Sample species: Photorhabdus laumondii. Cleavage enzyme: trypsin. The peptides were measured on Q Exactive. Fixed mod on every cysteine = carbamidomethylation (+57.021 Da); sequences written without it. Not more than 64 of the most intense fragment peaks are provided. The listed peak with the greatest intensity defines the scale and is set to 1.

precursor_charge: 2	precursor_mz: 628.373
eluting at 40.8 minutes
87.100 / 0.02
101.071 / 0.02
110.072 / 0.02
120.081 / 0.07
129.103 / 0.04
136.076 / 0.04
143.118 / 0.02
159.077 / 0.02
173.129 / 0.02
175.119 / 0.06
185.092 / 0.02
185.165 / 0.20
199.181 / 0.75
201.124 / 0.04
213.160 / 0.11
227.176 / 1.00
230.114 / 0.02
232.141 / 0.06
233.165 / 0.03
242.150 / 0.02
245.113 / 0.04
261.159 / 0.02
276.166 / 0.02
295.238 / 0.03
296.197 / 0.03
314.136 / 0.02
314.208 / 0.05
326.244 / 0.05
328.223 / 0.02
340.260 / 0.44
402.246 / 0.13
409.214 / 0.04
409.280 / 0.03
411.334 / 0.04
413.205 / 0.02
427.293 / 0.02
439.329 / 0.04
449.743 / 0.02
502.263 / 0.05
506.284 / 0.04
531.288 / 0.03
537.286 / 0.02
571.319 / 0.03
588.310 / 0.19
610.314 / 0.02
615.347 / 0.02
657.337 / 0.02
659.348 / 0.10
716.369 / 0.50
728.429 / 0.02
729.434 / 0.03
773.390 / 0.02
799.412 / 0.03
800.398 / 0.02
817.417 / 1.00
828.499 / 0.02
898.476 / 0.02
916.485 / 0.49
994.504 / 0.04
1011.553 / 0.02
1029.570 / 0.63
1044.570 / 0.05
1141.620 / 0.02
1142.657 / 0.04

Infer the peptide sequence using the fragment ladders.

For the precursor at m/z 628.373 in charge state 2+, the neutral mass is 1254.731 Da.

y ladder from the C-terminus, baseline water + proton = 19.018:
y1 175.119: +156.101 = R
y2 232.141: +57.022 = G
y4 402.246: +170.105 = a gap consistent with A + V, or G + L/I
y5 531.288: +129.042 = E
y6 588.310: +57.022 = G
y7 659.348: +71.038 = A
y8 716.369: +57.021 = G
y9 817.417: +101.048 = T
y10 916.485: +99.068 = V
y11 1029.570: +113.085 = L/I
y12 1142.657: +113.087 = L/I
Last y ion to MH+: 113.08 = L/I

Starting from a proton (1.007), the b series reads from the N-terminus:
b2 227.176: +226.169 = tentatively L/I + L/I
b3 340.260: +113.084 = L/I
b4 439.329: +99.069 = V

So far the sequence reads LLLVTGAGE[gap 170.105]GR, with masses in place of the unread parts. Any L could be I.

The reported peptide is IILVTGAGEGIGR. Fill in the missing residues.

170.105 Da is GI, whose residues add up to 170.106.
Its calculated mass is 1254.730 Da, and the precursor gives 1254.731.

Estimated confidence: 99%
Peak annotations: [(159.077, "internal TG"), (173.129, "internal VT-CO"), (175.119, "y1"), (185.165, "internal LV-CO"), (199.181, "a2"), (201.124, "internal VT"), (213.160, "internal LV"), (227.176, "b2"), (230.114, "internal TGA"), (232.141, "y2"), (296.197, "internal LVT-H2O"), (314.208, "internal LVT"), (326.244, "internal ILV"), (340.260, "b3"), (402.246, "y4"), (409.214, "y9 2+"), (411.334, "a4"), (427.293, "internal ILVT"), (439.329, "b4"), (449.743, "y10-H2O 2+"), (506.284, "y11-H2O 2+"), (531.288, "y5"), (588.310, "y6"), (659.348, "y7"), (716.369, "y8"), (799.412, "y9-H2O"), (800.398, "y9-NH3"), (817.417, "y9"), (898.476, "y10-H2O"), (916.485, "y10"), (1011.553, "y11-H2O"), (1029.570, "y11"), (1142.657, "y12")]